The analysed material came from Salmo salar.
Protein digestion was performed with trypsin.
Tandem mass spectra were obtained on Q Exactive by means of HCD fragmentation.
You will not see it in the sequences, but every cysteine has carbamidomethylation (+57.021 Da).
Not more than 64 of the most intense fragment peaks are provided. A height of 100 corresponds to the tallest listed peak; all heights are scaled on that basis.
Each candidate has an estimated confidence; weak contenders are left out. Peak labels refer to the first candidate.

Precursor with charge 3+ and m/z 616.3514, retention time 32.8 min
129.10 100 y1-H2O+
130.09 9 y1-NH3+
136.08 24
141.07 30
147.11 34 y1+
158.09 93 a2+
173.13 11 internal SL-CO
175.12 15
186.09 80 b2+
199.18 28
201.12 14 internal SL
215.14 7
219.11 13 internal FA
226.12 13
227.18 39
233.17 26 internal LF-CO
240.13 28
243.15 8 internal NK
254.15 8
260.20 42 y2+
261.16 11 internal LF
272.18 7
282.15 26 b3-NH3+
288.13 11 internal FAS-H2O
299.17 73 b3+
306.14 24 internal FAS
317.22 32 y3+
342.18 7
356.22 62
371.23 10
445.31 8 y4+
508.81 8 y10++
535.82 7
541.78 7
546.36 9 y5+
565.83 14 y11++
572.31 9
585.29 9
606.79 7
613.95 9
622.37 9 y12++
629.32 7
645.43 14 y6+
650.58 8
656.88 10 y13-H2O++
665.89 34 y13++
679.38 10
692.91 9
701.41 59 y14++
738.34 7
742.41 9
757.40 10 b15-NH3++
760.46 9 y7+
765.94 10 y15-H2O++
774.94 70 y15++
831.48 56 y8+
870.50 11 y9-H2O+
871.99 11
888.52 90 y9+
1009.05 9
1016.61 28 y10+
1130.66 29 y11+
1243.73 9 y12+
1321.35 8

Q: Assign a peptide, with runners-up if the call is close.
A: {"NALFASLNKGADVTKGLK": "99%"}

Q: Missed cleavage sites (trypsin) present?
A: 2 missed, following K9 and K15.

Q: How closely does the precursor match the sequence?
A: Against the calculated m/z of 616.3510, the error is +0.6 ppm.

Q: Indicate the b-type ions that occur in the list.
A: b2 and b3.